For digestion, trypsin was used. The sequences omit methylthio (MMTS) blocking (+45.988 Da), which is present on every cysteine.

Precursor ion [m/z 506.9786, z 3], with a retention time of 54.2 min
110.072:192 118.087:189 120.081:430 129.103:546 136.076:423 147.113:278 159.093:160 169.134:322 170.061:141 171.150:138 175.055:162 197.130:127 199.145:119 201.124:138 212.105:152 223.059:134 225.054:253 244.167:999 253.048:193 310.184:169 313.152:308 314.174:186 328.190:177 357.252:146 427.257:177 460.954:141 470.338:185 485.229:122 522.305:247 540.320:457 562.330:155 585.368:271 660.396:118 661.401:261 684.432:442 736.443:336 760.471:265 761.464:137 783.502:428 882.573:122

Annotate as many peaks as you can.
y1-H2O (129.103); y1 (147.113); internal-VP-CO (169.134); internal-VV-CO (171.150); internal-VP (197.130); internal-VV (199.145); internal-PN (212.105); y2 (244.167); b6-H2O 2+ (310.184); internal-PNT (313.152); internal-VVD (314.174); internal-VDL (328.190); y3 (357.252); internal-VVDL (427.257); y4 (470.338); b5-H2O (522.305); b5 (540.320); y5 (585.368); y6 (684.432); b7 (736.443); y7 (783.502); y8 (882.573)

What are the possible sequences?
KVPNTPVVVDLLPK (confidence 99%)

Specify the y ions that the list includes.
y1, y2, y3, y4, y5, y6, y7 and y8.